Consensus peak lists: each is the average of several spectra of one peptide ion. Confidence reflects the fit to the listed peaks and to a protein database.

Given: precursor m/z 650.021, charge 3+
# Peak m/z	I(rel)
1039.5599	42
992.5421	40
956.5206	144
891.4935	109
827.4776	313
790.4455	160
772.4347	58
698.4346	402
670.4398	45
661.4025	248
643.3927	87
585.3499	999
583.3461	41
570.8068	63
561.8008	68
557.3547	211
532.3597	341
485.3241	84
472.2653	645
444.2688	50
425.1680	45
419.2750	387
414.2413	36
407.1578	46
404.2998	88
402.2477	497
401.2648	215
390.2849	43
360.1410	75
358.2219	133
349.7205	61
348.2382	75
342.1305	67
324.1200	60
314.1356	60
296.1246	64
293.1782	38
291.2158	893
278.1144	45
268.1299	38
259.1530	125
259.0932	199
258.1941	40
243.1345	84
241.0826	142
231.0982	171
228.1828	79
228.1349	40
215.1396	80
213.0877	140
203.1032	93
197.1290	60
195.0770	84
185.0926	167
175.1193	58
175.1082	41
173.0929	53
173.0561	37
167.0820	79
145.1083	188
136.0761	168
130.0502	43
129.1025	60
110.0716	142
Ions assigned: 291.2158 -> y1+ +K(itraq4), 419.2750 -> y2+ +Q, 532.3597 -> y3+ +I, 661.4025 -> y4+ +E, 790.4455 -> y5+ +E, 891.4935 -> y6+ +T, 992.5421 -> y7+ +T, 259.1530 -> b1+ +(itraq4)-N, 358.2219 -> b2+ +V, 472.2653 -> b3+ +N, 585.3499 -> b4+ +L, 698.4346 -> b5+ +L, 827.4776 -> b6+ +E, 956.5206 -> b7+ +E, 401.2648 -> y2-H2O+, 402.2477 -> y2-NH3+, 643.3927 -> y4-H2O+, 772.4347 -> y5-H2O+, 1039.5599 -> b8-H2O+, 444.2688 -> a3+, 557.3547 -> a4+, 670.4398 -> a5+, 175.1082 -> TT-CO internal, 185.0926 -> TT-H2O internal, 203.1032 -> TT internal, 213.0877 -> ET-H2O internal, 215.1396 -> LE-CO internal, 228.1349 -> NL internal, 231.0982 -> ET internal, 241.0826 -> EE-H2O internal, 243.1345 -> LE internal, 259.0932 -> EE internal, 342.1305 -> EET-H2O internal, 360.1410 -> EET internal, 145.1083 -> cleaved tag
Rank 1: (itraq4)-NVNLLEETTEEIQK(itraq4) - 99%
Mods: an iTRAQ 4-plex tag on the N-terminus and an iTRAQ 4-plex tag on K14
Theoretical neutral mass: 1947.0404 Da
Matched intensity: 80%
Cleavages seen: 13 of 13
Order not shown by the fragments: none

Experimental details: The sample analysed here came from Plasmodium falciparum. Fragmentation method: HCD.